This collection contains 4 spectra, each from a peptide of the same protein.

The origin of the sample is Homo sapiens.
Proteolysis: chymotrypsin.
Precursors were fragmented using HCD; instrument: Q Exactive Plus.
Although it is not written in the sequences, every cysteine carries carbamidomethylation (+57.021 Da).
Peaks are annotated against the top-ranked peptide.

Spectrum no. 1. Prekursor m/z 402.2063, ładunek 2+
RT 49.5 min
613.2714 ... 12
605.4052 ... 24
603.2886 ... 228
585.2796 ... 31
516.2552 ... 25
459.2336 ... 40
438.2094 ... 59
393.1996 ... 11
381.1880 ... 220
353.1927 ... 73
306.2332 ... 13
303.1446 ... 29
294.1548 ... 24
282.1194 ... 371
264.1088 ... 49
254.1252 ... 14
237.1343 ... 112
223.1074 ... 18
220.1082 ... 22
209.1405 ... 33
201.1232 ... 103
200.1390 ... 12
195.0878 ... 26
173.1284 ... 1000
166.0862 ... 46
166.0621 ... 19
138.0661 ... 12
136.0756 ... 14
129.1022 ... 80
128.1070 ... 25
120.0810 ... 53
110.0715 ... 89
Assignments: a(2) at 173.1284, internal SGH at 282.1194, y(6) at 603.2886, internal SGHV at 381.1880, internal HV at 237.1343, b(2) at 201.1232, immonium H at 110.0715, immonium F at 120.0810, internal SGH-H2O at 264.1088, y(1) at 166.0862, y(4) at 459.2336, internal HV-CO at 209.1405, y(6)-H2O at 585.2796, internal GH at 195.0878, y(5) at 516.2552, internal GHV at 294.1548, y(2) at 223.1074, prec-H2O^2+ at 393.1996
Peptide: SLSGHVGF
Estimated probability: 99%
Runners-up: nothing close

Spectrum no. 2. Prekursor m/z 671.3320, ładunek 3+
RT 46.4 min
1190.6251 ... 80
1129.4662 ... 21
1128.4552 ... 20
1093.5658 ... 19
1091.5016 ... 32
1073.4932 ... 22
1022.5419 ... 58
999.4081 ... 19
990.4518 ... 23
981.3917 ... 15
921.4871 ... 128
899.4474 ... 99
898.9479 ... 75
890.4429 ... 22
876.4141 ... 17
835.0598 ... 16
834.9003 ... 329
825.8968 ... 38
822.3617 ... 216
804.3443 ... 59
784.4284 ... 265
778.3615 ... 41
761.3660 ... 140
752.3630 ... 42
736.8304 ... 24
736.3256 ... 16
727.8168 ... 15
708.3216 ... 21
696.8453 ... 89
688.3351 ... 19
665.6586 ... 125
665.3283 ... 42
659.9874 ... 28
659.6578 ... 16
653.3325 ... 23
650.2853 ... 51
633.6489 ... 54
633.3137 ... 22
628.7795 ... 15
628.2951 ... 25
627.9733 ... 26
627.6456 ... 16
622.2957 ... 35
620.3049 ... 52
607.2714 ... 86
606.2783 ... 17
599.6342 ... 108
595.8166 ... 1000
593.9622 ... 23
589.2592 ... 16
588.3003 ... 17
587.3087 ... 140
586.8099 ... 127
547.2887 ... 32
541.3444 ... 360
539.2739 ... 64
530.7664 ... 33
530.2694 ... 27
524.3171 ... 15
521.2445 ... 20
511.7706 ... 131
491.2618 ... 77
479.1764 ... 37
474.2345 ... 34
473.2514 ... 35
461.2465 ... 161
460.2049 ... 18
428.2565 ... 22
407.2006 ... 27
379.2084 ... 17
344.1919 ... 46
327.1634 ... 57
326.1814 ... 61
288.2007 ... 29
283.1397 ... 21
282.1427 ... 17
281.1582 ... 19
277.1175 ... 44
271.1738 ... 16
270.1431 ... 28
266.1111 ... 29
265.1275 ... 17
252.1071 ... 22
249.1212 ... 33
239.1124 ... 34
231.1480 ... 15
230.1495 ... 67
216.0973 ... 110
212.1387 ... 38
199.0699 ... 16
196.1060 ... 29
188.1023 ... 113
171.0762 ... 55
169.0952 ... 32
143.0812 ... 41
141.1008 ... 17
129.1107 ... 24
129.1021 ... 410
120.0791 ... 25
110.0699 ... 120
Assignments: y(11)^2+ at 595.8166, y(5) at 541.3444, y(15)^2+ at 834.9003, y(7) at 784.4284, b(7) at 822.3617, y(8)^2+ at 461.2465, y(11)-NH3^2+ at 587.3087, y(14)^2+ at 761.3660, y(9)^2+ at 511.7706, y(8) at 921.4871, y(11)-H2O^2+ at 586.8099, prec-NH3^3+ at 665.6586, immonium H at 110.0699, a(2) at 188.1023, b(2) at 216.0973, y(16)^3+ at 599.6342, y(16)^2+ 13C at 899.4474, y(13)^2+ at 696.8453, y(11) at 1190.6251, b(4) at 491.2618, y(16)^2+ at 898.9479, internal TK at 230.1495, b(3)-H2O at 326.1814, b(7)-H2O at 804.3443, y(9) at 1022.5419, b(3)-NH3 at 327.1634, b(5) at 620.3049, internal PATHNE at 650.2853, b(3) at 344.1919, internal FE at 277.1175, y(14)-H2O^2+ at 752.3630, prec-H2O^3+ at 665.3283, y(15)-H2O^2+ at 825.8968, internal TK-H2O at 212.1387, internal FESD at 479.1764, b(4)-H2O at 473.2514, internal TH at 239.1124, b(4)-NH3 at 474.2345, internal FE-CO at 249.1212, b(10) at 1091.5016, y(10)^2+ at 547.2887, internal PA at 169.0952, y(2) at 288.2007, internal PAT at 270.1431, internal PATH at 407.2006, immonium F at 120.0791, b(13)^2+ 13C at 736.8304, b(9) at 990.4518, y(12)^2+ at 653.3325, b(10)-H2O at 1073.4932, y(16)-NH3^2+ at 890.4429, y(17)^3+ at 633.3137, internal HN at 252.1071, internal PATHN at 521.2445, y(10) at 1093.5658, y(13)-NH3^2+ at 688.3351, internal PA-CO at 141.1008, b(13)^2+ at 736.3256, y(5)^2+ at 271.1738, b(2)-NH3 at 199.0699, y(5)-NH3 at 524.3171, b(13)-NH3^2+ at 727.8168
Peptide: NTKFESDPATHNEPGVRL
Estimated probability: 99%
Runners-up: nothing close

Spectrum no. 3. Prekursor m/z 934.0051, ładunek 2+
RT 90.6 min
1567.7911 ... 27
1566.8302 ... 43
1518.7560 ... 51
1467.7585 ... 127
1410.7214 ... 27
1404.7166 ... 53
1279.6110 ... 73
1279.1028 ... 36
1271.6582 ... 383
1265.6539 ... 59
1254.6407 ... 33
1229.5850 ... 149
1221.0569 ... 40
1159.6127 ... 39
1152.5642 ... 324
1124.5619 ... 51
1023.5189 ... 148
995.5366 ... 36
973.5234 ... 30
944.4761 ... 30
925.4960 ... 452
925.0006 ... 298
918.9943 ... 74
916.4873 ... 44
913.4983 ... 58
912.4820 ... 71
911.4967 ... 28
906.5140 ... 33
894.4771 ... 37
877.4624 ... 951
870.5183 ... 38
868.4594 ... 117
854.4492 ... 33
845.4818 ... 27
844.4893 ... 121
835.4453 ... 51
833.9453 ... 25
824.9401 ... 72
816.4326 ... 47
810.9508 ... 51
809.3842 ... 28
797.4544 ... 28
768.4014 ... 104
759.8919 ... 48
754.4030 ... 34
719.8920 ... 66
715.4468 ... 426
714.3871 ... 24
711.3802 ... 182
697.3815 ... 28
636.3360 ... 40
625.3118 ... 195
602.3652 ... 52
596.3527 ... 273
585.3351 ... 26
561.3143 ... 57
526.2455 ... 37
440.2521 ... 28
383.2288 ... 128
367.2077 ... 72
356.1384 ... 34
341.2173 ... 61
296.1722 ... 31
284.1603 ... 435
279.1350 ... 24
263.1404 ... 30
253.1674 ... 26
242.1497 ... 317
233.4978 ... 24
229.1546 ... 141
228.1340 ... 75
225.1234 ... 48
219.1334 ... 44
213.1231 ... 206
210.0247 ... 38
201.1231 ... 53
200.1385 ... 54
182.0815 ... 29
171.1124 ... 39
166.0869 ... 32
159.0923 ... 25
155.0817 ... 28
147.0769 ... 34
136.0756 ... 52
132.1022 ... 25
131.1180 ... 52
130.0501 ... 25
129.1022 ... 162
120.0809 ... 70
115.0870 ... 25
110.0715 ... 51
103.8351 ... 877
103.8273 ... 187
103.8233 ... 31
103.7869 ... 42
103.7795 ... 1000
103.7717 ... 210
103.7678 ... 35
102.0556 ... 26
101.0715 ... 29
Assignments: b(9)-NH3 at 877.4624, prec-NH3^2+ at 925.4960, b(3) at 284.1603, y(6) at 715.4468, y(11) at 1271.6582, b(11) at 1152.5642, prec-H2O^2+ at 925.0006, b(6) at 596.3527, b(2) at 213.1231, b(13)^2+ at 711.3802, b(10) at 1023.5189, b(4) at 383.2288, y(13)-NH3 at 1467.7585, y(7) at 844.4893, b(16)^2+ at 868.4594, b(14)^2+ at 768.4014, internal NL at 228.1340, b(15)^2+ at 824.9401, b(12) at 1265.6539, internal NL-CO at 200.1385, b(13)-NH3 at 1404.7166, y(2)-H2O at 201.1231, y(5) at 602.3652, b(14)-NH3 at 1518.7560, b(14)-NH3^2+ at 759.8919, b(15)-NH3^2+ at 816.4326, y(2) at 219.1334, y(14)-NH3 at 1566.8302, y(11)^2+ at 636.3360, internal VA at 171.1124, b(9) at 894.4771, y(11)-NH3 at 1254.6407, y(8) at 973.5234, b(5) at 440.2521, y(12)-NH3 at 1410.7214, immonium E at 102.0556, y(5)-NH3 at 585.3351, y(1) at 132.1022, y(12)^2+ at 714.3871
Peptide: [Acetyl]-AVAVGRPSNEELRNLSL
Estimated probability: 99%
Runners-up: nothing close

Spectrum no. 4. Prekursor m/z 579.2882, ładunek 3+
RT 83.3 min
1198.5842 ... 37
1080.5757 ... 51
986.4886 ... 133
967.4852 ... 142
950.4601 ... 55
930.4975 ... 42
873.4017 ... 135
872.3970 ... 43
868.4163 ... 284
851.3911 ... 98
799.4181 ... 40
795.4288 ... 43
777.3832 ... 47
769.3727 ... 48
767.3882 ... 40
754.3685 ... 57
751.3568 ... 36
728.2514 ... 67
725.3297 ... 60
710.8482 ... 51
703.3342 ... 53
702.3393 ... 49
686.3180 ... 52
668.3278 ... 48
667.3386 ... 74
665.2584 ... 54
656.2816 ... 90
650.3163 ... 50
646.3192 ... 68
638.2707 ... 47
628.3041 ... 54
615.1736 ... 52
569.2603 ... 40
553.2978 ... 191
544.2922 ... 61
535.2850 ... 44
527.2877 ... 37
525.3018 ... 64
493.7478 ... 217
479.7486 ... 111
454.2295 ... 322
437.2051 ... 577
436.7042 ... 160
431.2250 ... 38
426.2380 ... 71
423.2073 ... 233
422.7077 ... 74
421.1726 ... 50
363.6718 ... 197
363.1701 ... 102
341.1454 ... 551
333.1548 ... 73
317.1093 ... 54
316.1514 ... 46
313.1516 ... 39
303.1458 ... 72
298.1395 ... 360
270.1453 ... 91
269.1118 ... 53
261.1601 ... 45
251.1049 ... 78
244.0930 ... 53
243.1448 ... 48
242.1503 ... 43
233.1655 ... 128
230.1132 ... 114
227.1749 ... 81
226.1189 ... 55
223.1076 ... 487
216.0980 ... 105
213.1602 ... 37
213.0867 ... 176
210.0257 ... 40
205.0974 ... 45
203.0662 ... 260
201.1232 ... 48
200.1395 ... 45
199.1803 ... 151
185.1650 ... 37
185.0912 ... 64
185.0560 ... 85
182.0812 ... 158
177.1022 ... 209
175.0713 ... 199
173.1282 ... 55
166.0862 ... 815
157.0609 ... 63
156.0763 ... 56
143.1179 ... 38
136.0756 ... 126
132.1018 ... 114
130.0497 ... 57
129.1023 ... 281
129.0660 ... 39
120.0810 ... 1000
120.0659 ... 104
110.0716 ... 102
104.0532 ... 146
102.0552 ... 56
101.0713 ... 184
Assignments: immonium F at 120.0810, y(1) at 166.0862, internal PDQ at 341.1454, y(2) at 223.1076, b(3)-H2O at 298.1395, internal LPDQ at 454.2295, y(8) at 868.4163, b(2) at 203.0662, a(2) at 175.0713, internal PDQLV at 553.2978, immonium Q at 101.0713, y(9) at 967.4852, y(8)-NH3 at 851.3911, b(6) at 656.2816, b(2)-H2O at 185.0560, internal PDQLVN at 667.3386, y(3)-H2O at 333.1548, y(7) at 754.3685, y(9)-NH3 at 950.4601, y(13)^2+ at 710.8482, y(10) at 1080.5757, y(4)-NH3 at 421.1726, y(13)-NH3^2+ at 702.3393, b(7) at 769.3727, b(15)-NH3^2+ at 777.3832, b(6)-H2O at 638.2707, b(3) at 316.1514, y(2)-H2O at 205.0974, y(14)^2+ at 767.3882, internal NKST at 431.2250, b(7)-H2O at 751.3568
Peptide: DSLPDQLVNKSTSQGF
Estimated probability: 99%
Runners-up: nothing close

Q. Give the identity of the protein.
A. Septin-11 (SEPTIN11, Q9NVA2).

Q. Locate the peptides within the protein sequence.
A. AVAVGRPSNEELRNLSL (2-18), SLSGHVGF (17-24), DSLPDQLVNKSTSQGF (25-40), NTKFESDPATHNEPGVRL (63-80).

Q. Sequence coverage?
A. Covered: 57 of 429 residues = 13%.